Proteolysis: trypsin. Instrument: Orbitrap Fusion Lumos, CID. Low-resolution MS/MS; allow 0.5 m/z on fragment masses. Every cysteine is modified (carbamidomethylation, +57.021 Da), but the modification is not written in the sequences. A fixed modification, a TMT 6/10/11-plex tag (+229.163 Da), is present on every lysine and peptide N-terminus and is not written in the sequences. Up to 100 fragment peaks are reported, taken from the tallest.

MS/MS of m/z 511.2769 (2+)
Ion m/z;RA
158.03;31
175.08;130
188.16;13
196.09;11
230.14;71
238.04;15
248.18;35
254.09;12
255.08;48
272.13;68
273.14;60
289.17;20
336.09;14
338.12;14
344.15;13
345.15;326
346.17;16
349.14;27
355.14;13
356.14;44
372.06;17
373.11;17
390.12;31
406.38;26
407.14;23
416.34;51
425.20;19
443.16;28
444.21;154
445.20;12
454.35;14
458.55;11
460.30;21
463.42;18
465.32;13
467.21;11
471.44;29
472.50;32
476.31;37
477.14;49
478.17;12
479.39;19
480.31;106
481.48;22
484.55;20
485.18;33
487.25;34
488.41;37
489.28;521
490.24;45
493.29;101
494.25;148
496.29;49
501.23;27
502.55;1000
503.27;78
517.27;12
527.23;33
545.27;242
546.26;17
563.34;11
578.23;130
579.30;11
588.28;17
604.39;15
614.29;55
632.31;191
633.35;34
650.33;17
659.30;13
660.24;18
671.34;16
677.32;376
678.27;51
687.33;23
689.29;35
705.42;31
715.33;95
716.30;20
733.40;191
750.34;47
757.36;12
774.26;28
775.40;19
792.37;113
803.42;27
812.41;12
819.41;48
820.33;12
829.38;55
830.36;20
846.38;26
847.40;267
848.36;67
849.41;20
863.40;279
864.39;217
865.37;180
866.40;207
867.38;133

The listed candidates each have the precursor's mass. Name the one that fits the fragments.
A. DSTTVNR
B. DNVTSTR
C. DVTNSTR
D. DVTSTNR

Option D: DVTSTNR.

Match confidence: 0.99
Assignments:
  175.08 y1 +R
  390.12 y3 +TN
  477.14 y4 +S
  578.23 y5 +T
  677.32 y6 +V
  345.15 b1 +D
  444.21 b2 +V
  545.27 b3 +T
  632.31 b4 +S
  733.40 b5 +T
  847.40 b6 +N
  158.03 y1-NH3
  272.13 y2-NH3
  527.23 b3-H2O
  614.29 b4-H2O
  715.33 b5-H2O
  829.38 b6-H2O
  819.41 a6
  502.55 prec-H2O²⁺
  445.20 b2 isotope
  478.17 y4 isotope
  546.26 b3 isotope
  579.30 y5 isotope
  633.35 b4 isotope
  678.27 y6 isotope
  716.30 b5-H2O isotope
  848.36 b6 isotope